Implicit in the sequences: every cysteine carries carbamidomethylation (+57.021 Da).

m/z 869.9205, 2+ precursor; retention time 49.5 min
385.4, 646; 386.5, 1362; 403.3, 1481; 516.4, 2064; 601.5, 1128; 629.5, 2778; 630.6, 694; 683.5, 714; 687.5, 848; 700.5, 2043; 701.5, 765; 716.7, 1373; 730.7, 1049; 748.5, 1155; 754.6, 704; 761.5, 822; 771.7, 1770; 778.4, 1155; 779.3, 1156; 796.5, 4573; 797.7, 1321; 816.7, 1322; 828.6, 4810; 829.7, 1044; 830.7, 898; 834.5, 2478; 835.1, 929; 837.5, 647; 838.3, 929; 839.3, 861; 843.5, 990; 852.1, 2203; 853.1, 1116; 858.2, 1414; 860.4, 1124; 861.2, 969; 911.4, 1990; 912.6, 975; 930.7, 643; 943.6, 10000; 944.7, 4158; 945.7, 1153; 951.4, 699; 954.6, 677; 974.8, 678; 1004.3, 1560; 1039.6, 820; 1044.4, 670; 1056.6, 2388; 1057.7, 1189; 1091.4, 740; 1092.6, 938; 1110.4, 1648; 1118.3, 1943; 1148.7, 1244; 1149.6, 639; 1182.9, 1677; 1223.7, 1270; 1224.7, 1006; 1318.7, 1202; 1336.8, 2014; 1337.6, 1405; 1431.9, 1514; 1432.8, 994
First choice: FCSCQLN[Deamidated]GAALIQQK (confidence 99%)
Elemental formula: C73H119N21O24S2
Precursor error: +5.0 ppm
Backbone bonds with an ion: 9 of 14
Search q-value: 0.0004
Order not shown by the fragments: F1-C2, S3-Q5, Q13-K15
Fragment matches:
385.4, 646 y3-H2O; 386.5, 1362 n/a; 403.3, 1481 y3; 516.4, 2064 y4; 601.5, 1128 n/a; 629.5, 2778 y5; 630.6, 694 y5 isotope; 683.5, 714 n/a; 687.5, 848 n/a; 700.5, 2043 y6; 701.5, 765 y6 isotope; 716.7, 1373 y13 2+; 730.7, 1049 n/a; 748.5, 1155 n/a; 754.6, 704 y7-NH3; 761.5, 822 n/a; 771.7, 1770 y7; 778.4, 1155 b6-H2O; 779.3, 1156 b6-NH3; 796.5, 4573 b6; 797.7, 1321 b6 isotope; 816.7, 1322 n/a; 828.6, 4810 y8; 829.7, 1044 y8 isotope; 830.7, 898 n/a; 834.5, 2478 n/a; 835.1, 929 n/a; 837.5, 647 n/a; 838.3, 929 n/a; 839.3, 861 n/a; 843.5, 990 n/a; 852.1, 2203 n/a; 853.1, 1116 n/a; 858.2, 1414 n/a; 860.4, 1124 n/a; 861.2, 969 n/a; 911.4, 1990 b7; 912.6, 975 b7 isotope; 930.7, 643 n/a; 943.6, 10000 y9; 944.7, 4158 y9 isotope; 945.7, 1153 n/a; 951.4, 699 b8-NH3; 954.6, 677 n/a; 974.8, 678 n/a; 1004.3, 1560 n/a; 1039.6, 820 b9 or y10-NH3; 1044.4, 670 n/a; 1056.6, 2388 y10; 1057.7, 1189 y10 isotope; 1091.4, 740 n/a; 1092.6, 938 b10-H2O; 1110.4, 1648 b10; 1118.3, 1943 n/a; 1148.7, 1244 n/a; 1149.6, 639 n/a; 1182.9, 1677 n/a; 1223.7, 1270 b11; 1224.7, 1006 b11 isotope; 1318.7, 1202 b12-H2O; 1336.8, 2014 b12; 1337.6, 1405 n/a; 1431.9, 1514 y13; 1432.8, 994 y13 isotope

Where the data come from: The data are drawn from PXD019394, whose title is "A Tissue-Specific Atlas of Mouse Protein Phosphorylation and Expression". Species of origin: Mus musculus. Sample conditions: run type: fraction series; material: brain; extract: whole proteome, in-gel tryptic digest; fraction: 3. Digestion of the proteins employed trypsin. Fragment spectra were generated by CID and measured on LTQ Orbitrap. Expect fragment mass errors of up to 0.5 m/z.